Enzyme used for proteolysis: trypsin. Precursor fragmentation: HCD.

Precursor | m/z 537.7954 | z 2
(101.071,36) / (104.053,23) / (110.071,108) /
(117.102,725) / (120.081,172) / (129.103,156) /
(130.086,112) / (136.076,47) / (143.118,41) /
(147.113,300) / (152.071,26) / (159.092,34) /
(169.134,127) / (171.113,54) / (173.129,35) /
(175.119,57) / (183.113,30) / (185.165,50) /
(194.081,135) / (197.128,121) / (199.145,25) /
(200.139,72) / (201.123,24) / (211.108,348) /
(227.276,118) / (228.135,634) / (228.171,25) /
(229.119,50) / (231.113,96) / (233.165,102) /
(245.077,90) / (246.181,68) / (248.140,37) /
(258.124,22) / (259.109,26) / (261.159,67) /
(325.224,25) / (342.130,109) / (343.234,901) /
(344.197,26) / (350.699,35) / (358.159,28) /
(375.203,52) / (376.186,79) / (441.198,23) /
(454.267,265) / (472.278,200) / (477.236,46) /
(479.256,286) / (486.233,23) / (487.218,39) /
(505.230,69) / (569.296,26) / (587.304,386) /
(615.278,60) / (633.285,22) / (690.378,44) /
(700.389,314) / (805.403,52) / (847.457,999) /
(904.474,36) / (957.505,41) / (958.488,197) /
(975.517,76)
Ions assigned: 147.113 y1 | 246.181 y2 | 343.234 y3 | 472.278 y4 | 587.304 y5 | 700.389 y6 | 350.699 y6++ | 847.457 y7 | 975.517 y8 | 228.135 b2 | 375.203 b3 | 129.103 y1-H2O | 130.086 y1-NH3 | 228.171 y2-H2O | 325.224 y3-H2O | 454.267 y4-H2O | 569.296 y5-H2O | 957.505 y8-H2O | 958.488 y8-NH3 | 479.256 y8-H2O++ | 211.108 b2-NH3 | 200.139 a2 | 169.134 int PV-CO | 197.128 int PV | 201.123 int ID-CO | 229.119 int ID | 233.165 int FI-CO | 245.077 int DE | 261.159 int FI | 342.130 int DEP | 358.159 int IDE | 376.186 int FID | 441.198 int DEPV | 505.230 int FIDE | 101.071 Q immonium | 120.081 F immonium
Proposed sequence: VQFIDEPVK
Estimated probability: 0.99
Modified residues: none | Molecular formula: C50H79N11O15 | Calculated mass: 1073.5757 Da | Error: +0.5 ppm | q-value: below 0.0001 | Precursor neutral mass: 1073.576 Da | Residues the ladder does not order: none